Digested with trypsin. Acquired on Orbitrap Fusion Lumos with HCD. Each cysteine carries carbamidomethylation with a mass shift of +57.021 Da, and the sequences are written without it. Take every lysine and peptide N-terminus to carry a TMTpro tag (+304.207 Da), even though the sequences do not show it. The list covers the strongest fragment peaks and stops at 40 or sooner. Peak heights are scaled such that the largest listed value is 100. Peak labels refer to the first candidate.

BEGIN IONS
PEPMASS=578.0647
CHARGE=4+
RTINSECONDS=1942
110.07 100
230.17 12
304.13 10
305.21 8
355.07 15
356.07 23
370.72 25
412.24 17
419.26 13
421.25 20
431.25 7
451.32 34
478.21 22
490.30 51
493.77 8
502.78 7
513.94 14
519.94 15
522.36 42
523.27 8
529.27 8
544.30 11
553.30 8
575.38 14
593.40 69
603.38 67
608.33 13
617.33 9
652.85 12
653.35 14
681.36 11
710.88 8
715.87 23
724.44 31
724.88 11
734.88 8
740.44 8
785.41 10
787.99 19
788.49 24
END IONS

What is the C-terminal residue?
That is lysine (K).

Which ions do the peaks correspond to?
451.32 [y1]; 522.36 [y2]; 593.40 [y3]; 724.44 [y4]; 431.25 [y5^2]; 653.35 [y10^2]; 734.88 [y11^2]; 785.41 [y12^2]; 419.26 [b1]; 490.30 [b2]; 603.38 [b3]; 740.44 [b4]; 370.72 [b4^2]; 421.25 [b5^2]; 502.78 [b6^2]; 553.30 [b7^2]; 617.33 [b8^2]; 652.85 [b9^2]; 681.36 [b10^2]; 724.88 [b11^2]; 529.27 [b12^3]; 412.24 [b5-H2O^2]; 493.77 [b6-H2O^2]; 544.30 [b7-H2O^2]; 608.33 [b8-H2O^2]; 715.87 [b11-H2O^2]; 575.38 [a3]; 110.07 [immonium H]; 305.21 [cleaved tag]

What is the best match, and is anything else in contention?
NAIHTYTQAGSHMAAK - secure

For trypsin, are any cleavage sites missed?
Zero missed sites.

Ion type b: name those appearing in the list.
b1, b2, b3, b4, b5, b6, b7, b8, b9, b10, b11 and b12.

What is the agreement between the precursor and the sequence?
Error +2.3 ppm vs. calculated m/z 578.0634.